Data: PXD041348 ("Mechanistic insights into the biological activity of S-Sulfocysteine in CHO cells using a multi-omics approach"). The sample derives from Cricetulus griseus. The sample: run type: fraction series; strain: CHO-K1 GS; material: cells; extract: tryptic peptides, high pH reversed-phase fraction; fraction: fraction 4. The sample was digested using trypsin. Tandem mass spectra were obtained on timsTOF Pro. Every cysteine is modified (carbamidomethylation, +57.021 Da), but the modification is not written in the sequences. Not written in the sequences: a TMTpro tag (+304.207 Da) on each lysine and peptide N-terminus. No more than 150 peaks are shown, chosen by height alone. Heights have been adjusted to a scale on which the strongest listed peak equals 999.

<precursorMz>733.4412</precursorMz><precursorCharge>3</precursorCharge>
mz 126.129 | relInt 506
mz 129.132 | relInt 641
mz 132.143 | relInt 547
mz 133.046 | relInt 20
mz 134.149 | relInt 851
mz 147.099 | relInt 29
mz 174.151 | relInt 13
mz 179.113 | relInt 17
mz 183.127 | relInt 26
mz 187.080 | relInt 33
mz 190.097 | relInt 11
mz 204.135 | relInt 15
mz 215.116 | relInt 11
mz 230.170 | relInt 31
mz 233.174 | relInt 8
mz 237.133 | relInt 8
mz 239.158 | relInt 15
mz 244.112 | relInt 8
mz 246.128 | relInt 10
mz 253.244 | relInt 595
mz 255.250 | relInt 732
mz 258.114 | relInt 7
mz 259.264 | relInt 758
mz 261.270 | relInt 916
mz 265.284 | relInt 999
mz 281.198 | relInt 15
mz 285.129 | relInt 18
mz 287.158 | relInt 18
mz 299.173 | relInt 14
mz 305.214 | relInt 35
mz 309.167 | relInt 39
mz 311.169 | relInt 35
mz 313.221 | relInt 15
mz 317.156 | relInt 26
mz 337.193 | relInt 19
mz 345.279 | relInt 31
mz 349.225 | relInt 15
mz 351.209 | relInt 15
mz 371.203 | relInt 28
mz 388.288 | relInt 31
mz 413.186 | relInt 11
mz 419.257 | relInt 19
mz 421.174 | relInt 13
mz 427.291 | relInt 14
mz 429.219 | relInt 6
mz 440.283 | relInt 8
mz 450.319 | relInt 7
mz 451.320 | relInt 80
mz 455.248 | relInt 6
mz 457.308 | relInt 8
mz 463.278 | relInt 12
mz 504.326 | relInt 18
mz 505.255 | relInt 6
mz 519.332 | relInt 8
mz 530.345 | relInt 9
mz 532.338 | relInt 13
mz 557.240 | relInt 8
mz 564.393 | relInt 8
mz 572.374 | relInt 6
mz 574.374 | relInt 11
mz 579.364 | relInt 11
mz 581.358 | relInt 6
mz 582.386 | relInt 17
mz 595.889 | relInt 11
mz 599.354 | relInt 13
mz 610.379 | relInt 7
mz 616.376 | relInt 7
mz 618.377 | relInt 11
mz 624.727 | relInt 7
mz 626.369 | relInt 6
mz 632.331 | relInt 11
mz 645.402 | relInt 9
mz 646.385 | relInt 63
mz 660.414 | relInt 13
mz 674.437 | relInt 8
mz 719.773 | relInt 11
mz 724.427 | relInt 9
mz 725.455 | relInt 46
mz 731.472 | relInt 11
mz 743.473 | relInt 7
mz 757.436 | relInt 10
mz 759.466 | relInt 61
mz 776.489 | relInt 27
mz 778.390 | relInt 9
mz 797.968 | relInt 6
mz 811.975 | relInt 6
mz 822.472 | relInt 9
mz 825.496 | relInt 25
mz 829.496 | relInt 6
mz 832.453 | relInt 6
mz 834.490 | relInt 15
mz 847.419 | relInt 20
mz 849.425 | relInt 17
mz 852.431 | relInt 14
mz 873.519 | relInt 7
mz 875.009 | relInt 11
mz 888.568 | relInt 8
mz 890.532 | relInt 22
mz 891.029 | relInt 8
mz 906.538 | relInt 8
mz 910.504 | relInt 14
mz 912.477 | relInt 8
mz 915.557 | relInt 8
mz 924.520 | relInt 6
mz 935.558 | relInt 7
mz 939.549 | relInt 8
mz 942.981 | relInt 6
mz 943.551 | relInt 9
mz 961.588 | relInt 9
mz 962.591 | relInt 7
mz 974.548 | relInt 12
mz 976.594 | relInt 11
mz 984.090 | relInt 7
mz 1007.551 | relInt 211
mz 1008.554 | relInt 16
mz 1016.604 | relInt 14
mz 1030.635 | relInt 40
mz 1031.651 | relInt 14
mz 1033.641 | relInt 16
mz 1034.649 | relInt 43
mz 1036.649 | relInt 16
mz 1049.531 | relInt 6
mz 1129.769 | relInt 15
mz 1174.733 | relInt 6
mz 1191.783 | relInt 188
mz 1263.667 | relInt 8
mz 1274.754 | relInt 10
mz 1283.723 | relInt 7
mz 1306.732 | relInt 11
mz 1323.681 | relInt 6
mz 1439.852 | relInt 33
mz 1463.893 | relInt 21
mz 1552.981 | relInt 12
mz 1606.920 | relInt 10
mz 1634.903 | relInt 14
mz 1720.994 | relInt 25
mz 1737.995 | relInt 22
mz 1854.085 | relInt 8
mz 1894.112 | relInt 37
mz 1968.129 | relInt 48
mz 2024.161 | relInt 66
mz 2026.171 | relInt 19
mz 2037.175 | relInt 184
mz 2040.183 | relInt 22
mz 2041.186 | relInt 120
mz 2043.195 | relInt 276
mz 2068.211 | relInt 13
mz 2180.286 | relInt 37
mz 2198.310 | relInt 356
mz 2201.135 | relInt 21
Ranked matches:
* NLNLKPGECLK | probable
PTMs: only the fixed ones | Monoisotopic mass: 2197.3074 Da | Explained intensity: 37% | Cleavages seen: 9 of 10 | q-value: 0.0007 | Species: Cricetulus griseus | Cleavage: one end was not made by the enzyme | Residues whose order the peaks leave open: G7-E8
Assigned peaks: tag reporter (126.129), tag reporter (129.132), tag reporter (132.143), tag reporter (134.149), cleaved tag (305.214), b1 (419.257), y1 (451.320), b2 (532.338), b3 (646.385), y3 (724.427), a4 (731.472), b4 (759.466), y10²⁺ (890.532), y10²⁺ 13C (891.029), y5 (910.504), y6 (1007.551), y6 13C (1008.554), b5-NH3 (1174.733), b5 (1191.783), y7 (1439.852), a9 (1606.920), b9 (1634.903), precursor (2198.310)